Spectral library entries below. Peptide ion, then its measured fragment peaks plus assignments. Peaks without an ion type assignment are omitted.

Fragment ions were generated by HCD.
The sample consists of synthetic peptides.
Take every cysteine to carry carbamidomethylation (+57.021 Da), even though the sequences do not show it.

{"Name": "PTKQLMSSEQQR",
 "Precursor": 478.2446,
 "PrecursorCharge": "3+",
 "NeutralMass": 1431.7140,
 "data": [[171.1127,7,"a2"],[175.1189,10,"y1"],[199.1081,5,"b2"],[230.1499,6,"int(TK)"],[284.6766,5,"b5++"],[286.1506,5,"y2-NH3"],[303.1772,10,"y2"],[327.2018,7,"b3"],[414.2093,7,"y3-NH3"],[431.2357,29,"y3"],[455.2617,12,"b4"],[560.2791,25,"y4"],[568.3480,8,"b5"],[617.8140,5,"y10++"],[647.3109,44,"y5"],[668.3368,6,"y11++"],[716.3319,9,"y6-H2O"],[717.3217,7,"y6-NH3"],[734.3423,100,"y6"],[865.3837,17,"y7"],[978.4664,7,"y8"],[1106.5256,5,"y9"]]}
Confidence: 0.99

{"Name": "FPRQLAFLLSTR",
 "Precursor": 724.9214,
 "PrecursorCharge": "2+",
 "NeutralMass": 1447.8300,
 "data": [[112.0870,23,"imm. R-NH3"],[120.0809,70,"imm. F"],[158.0916,20,"y1-NH3"],[175.1189,100,"y1"],[217.1346,21,"a2"],[259.1388,19,"y2-NH3"],[276.1658,13,"y2"],[346.1720,21,"y3-NH3"],[363.1974,17,"y3"],[383.2166,15,"b3-H2O"],[401.2284,29,"b3"],[476.2827,13,"y4"],[478.2775,15,"b8-H2O++"],[589.3620,13,"y5"],[594.3443,22,"y10-NH3++"],[602.8615,29,"y10++"],[642.8714,25,"y11-NH3++"],[651.3862,30,"y11++"],[713.4153,28,"b6"],[715.9153,43,"parent-H2O++"],[716.4133,72,"parent-NH3++"],[736.4363,36,"y6"],[807.4728,59,"y7"],[860.4780,46,"b7"],[920.5524,48,"y8"],[945.5678,23,"a8"],[973.5610,45,"b8"],[1031.5914,14,"y9-NH3"],[1048.6193,76,"y9"],[1058.6562,22,"a9"],[1086.6414,20,"b9"],[1173.6667,15,"b10"],[1187.6942,18,"y10-NH3"]]}
Confidence: 0.99

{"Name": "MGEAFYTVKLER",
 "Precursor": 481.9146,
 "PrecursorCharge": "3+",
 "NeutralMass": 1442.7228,
 "data": [[120.0808,51,"imm. F"],[136.0758,40,"imm. Y"],[159.0765,21,"int(GE-CO)"],[161.0742,8,"a2"],[173.0923,7,"int(EA-CO)"],[175.1188,37,"y1"],[187.0713,66,"int(GE)"],[189.0693,18,"b2"],[191.1179,24,"int(AF-CO)"],[201.0865,11,"int(EA)"],[219.1128,12,"int(AF)"],[247.1073,7,"int(YT-H2O)"],[258.1083,57,"int(GEA)"],[265.1180,6,"int(YT)"],[283.1438,16,"int(FY-CO)"],[304.1615,10,"y2"],[311.1376,6,"int(FY)"],[318.1103,6,"b3"],[373.2325,13,"y6++"],[417.2445,30,"y3"],[454.7631,22,"y7++"],[528.3029,20,"y8++"],[545.3405,59,"y4"],[563.8147,9,"y9++"],[644.4086,48,"y5"],[728.4352,8,"y6-NH3"],[745.4566,100,"y6"],[890.5076,8,"y7-H2O"],[891.4990,9,"y7-NH3"],[908.5197,91,"y7"],[1055.5876,26,"y8"],[1126.6285,16,"y9"]]}
Confidence: 0.99

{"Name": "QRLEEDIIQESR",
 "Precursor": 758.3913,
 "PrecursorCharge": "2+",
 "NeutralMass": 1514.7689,
 "data": [[112.0870,10,"imm. R-NH3"],[158.0924,15,"y1-NH3"],[175.1189,36,"y1"],[243.1321,7,"int(LE)"],[245.1242,17,"y2-NH3"],[258.1085,7,"int(QE)"],[262.1508,90,"y2"],[268.1402,37,"b2-NH3"],[285.1667,17,"b2"],[381.2247,6,"b3-NH3"],[391.1939,10,"y3"],[487.2036,7,"int(LEED)"],[502.2266,8,"y4-NH3"],[519.2523,18,"y4"],[527.2935,12,"b4"],[632.3360,19,"y5"],[656.3356,10,"b5"],[694.3657,8,"y11++"],[745.4205,64,"y6"],[749.3866,77,"parent-H2O++"],[749.8831,100,"parent-NH3++"],[753.3521,14,"b6-H2O"],[754.3398,17,"b6-NH3"],[771.3631,83,"b6"],[860.4470,21,"y7"],[867.4241,7,"b7-NH3"],[884.4471,31,"b7"],[969.5373,10,"a8"],[989.4904,22,"y8"],[997.5308,16,"b8"],[1118.5321,20,"y9"],[1125.5920,8,"b9"],[1226.6376,11,"a10"],[1231.6157,31,"y10"],[1254.6313,13,"b10"]]}
Confidence: 0.99